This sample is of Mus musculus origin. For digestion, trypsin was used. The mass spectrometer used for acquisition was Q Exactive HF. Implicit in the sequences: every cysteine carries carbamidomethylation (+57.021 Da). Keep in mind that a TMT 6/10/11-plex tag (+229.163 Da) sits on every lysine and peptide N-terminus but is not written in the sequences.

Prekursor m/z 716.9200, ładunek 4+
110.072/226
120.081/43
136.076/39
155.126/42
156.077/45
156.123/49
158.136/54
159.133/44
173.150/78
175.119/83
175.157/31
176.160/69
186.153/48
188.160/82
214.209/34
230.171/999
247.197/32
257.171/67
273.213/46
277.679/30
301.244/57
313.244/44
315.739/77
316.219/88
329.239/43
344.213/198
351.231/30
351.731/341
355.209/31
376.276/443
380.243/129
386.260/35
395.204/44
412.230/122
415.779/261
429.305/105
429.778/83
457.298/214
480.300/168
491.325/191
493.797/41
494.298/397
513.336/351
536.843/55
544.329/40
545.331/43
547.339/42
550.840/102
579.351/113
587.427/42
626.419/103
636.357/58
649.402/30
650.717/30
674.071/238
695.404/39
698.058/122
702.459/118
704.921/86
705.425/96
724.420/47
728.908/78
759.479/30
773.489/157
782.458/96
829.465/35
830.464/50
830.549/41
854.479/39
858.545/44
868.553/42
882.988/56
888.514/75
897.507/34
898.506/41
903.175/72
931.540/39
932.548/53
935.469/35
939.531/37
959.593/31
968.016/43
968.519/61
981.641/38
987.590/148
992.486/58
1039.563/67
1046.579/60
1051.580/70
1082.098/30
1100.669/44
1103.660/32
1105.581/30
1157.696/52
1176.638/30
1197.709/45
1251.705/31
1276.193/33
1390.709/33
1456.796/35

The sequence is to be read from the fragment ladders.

The precursor, m/z 716.9200 with charge state 4+, has neutral mass 2863.651 Da.

y ladder as read from the C-terminus, with water plus a proton (19.018) as the base:
y1 376.276: +357.258 = K(+229.16)
y2 513.336: +137.060 = H
y3 626.419: +113.083 = L/I
y4 773.489: +147.070 = F
y5 888.514: +115.025 = D
y6 1051.580: +163.066 = Y
Step from the last y ion to MH+: 1813.08 = a gap that this step does not resolve

b-ion series, N-terminus onward, starting at 1.007 (a proton):
b1 587.427: +586.420 = K(+229.16) with the terminal +229.16
b2 702.459: +115.032 = D
b3 759.479: +57.020 = G
b4 858.545: +99.066 = V
b5 987.590: +129.045 = E
b6 1100.669: +113.079 = L/I
b7 1157.696: +57.027 = G
b? 1456.796: +299.100 = a gap that this step does not resolve

Given the precursor mass, the b ion at 1456.796 and the y ion at 1051.580 break bonds that are 357.29 apart: K(+229.16)

The steps fix KDGVELG[299.100]KYDFLHK, where a mass stands for residues that they leave open. Any L could be I.

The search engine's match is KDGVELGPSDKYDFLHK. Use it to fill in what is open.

- PSD: calculated 299.112, observed 299.100
Peptide mass: 2863.626 Da (calculated).

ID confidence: 99%
Ion assignments: intact tag (230.17) | y(1) (376.28) | b(5)(2+) (494.30) | y(2) (513.34) | b(2)(2+) (351.73) | imm H (110.07) | y(4) (773.49) | b(5) (987.59) | b(3)(2+) (380.24) | b(13)(3+) (698.06) | b(2) (702.46) | b(7)(2+) (579.35) | y(3) (626.42) | b(6)(2+) (550.84) | y(7)(2+) isotope (705.43) | y(7)(2+) (704.92) | b(4)(2+) (429.78) | b(10)(2+) (728.91) | y(5) (888.51) | y(6) (1051.58) | y(2)(2+) (257.17) | b(13)(2+) (1046.58) | internal DKY (636.36) | y(11)(2+) (882.99) | b(7) (1157.70) | b(16)(3+) (830.46) | b(6) (1100.67) | b(4) (858.55) | imm F (120.08) | b(1) (587.43) | a(4) (830.55) | imm Y (136.08) | y(10)(2+) (854.48) | y(12)(2+) (939.53) | b(10) (1456.80) | internal PSDKYD (935.47) | a(5) (959.59) | b(3) (759.48) | y(15)(2+) (1082.10)